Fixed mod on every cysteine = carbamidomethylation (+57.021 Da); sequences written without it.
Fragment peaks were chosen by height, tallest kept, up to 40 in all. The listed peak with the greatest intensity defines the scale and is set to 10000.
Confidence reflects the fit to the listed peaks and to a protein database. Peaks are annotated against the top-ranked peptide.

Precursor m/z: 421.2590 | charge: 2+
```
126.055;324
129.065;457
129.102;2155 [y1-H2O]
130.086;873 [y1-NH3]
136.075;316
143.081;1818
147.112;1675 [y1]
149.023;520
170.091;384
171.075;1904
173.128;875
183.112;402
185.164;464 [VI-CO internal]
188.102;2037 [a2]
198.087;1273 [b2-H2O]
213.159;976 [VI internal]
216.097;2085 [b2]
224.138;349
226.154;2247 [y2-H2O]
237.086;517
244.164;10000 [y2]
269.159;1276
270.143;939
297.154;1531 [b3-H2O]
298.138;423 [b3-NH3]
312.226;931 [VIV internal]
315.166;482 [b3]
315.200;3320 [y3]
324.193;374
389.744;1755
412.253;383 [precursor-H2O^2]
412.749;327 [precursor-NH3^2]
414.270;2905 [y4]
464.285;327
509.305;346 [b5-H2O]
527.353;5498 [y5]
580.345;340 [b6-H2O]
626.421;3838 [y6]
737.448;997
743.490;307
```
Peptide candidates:
1) NTVIVAPK | 99%
Modified residues: none | Molecular formula: C38H68N10O11 | Matched intensity: 76% | Protein: Gypsy retrotransposon integrase-like protein 1 (GIN1, Q9NXP7) | Protein positions: 123-130 | Measured neutral mass: 840.503 Da

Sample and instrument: The sample was prepared from Homo sapiens. Digestion of the proteins employed trypsin. Fragmentation = HCD.